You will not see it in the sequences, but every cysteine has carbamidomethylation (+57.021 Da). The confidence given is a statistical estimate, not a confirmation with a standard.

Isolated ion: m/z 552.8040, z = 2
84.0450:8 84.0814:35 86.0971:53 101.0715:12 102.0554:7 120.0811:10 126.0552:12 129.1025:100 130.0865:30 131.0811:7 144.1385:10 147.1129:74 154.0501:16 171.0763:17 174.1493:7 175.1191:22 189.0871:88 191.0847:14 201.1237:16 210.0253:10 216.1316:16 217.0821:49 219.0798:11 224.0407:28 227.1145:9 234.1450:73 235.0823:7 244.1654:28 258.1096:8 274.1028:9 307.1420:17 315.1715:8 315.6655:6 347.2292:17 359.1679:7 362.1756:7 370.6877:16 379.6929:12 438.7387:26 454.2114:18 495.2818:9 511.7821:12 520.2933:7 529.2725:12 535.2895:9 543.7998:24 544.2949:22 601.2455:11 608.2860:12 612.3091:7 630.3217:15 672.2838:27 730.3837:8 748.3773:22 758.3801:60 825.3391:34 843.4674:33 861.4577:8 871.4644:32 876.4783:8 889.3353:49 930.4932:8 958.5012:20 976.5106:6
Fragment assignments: 147.1129 (y(1)), 234.1450 (y(2)), 347.2292 (y(3)), 359.1679 (b(3)), 529.2725 (b(5)), 630.3217 (b(6)), 315.6655 (b(6)²⁺), 758.3801 (b(7)), 379.6929 (b(7)²⁺), 871.4644 (b(8)), 958.5012 (b(9)), 129.1025 (y(1)-H2O), 130.0865 (y(1)-NH3), 216.1316 (y(2)-H2O), 227.1145 (b(2)-NH3), 612.3091 (b(6)-H2O), 370.6877 (b(7)-H2O²⁺), 730.3837 (a(7)), 843.4674 (a(8)), 543.7998 (p-H2O²⁺), 544.2949 (p-NH3²⁺), 84.0450 (Q-NH3 immonium), 84.0814 (K-NH3 immonium), 86.0971 (L/I immonium), 101.0715 (Q immonium)
Ranking:
1. SRDGLTQLSK (99%)
Mods: none; Molecular formula: C45H81N15O17; Theoretical neutral mass: 1103.5935 Da; Explained intensity: 51%; Cleavages seen: 6 of 9; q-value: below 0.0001; Source protein: HIT domain-containing protein (Esi_0030_0182, D8LKN0); Taxon: Ectocarpus siliculosus
Likely also present: SEGCAM(+15.99)FCK [z=2] - 217.0821 (b(2)), 274.1028 (b(3)), 307.1420 (y(2)), 454.2114 (y(3)), 601.2455 (y(4)), 672.2838 (y(5)), 889.3353 (y(7))

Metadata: The sample under study is from Ectocarpus siliculosus. Proteins were digested with trypsin. Instrument: Q Exactive HF-X, HCD.